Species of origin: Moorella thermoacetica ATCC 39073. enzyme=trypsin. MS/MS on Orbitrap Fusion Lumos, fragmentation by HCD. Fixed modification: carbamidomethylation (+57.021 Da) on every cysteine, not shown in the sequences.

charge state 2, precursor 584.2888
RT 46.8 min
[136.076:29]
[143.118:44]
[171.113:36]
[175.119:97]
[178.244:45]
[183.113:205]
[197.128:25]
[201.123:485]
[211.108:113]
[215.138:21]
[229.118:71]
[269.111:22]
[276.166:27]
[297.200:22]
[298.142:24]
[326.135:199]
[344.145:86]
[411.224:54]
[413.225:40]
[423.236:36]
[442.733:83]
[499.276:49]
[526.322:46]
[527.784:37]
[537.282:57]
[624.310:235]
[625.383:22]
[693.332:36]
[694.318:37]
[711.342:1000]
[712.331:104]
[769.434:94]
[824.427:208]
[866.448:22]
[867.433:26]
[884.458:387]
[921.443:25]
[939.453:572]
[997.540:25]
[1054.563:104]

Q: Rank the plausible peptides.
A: EVDISSNFTR
Confidence: 99%

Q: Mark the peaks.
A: 175.119 = y1, 201.123 = a2, 211.108 = b2-18, 229.118 = b2, 276.166 = y2, 326.135 = b3-18, 344.145 = b3, 423.236 = y3, 537.282 = y4, 624.310 = y5, 693.332 = y6-18, 694.318 = y6-17, 711.342 = y6, 824.427 = y7, 921.443 = y8-18, 939.453 = y8

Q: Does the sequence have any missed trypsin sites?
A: It has none.

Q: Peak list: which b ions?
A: b2 and b3.